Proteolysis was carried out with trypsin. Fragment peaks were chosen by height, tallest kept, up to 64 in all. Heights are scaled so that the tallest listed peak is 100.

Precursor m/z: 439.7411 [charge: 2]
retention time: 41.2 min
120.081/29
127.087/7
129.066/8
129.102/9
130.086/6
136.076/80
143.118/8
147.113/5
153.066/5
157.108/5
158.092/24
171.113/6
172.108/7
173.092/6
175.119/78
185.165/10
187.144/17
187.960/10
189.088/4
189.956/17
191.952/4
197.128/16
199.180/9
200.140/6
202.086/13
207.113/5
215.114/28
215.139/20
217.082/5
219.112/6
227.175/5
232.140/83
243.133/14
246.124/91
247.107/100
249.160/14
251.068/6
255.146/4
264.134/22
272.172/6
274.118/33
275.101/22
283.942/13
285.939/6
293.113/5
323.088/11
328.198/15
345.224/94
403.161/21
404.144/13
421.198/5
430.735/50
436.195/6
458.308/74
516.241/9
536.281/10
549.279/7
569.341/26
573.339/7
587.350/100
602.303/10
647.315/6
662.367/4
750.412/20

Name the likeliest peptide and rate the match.
QYEIIGR, probability 0.99

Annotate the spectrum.
175.119 (y1), 232.140 (y2), 345.224 (y3), 458.308 (y4), 587.350 (y5), 750.412 (y6), 157.108 (y1-H2O), 158.092 (y1-NH3), 215.114 (y2-NH3), 328.198 (y3-NH3), 569.341 (y5-H2O), 274.118 (b2-H2O), 275.101 (b2-NH3), 403.161 (b3-H2O), 404.144 (b3-NH3), 516.241 (b4-H2O), 264.134 (a2), 430.735 (parent-H2O 2+), 143.118 (internal IG-CO), 171.113 (internal IG), 199.180 (internal II-CO), 215.139 (internal EI-CO), 227.175 (internal II), 243.133 (internal EI), 293.113 (internal YE), 136.076 (Imm-Y)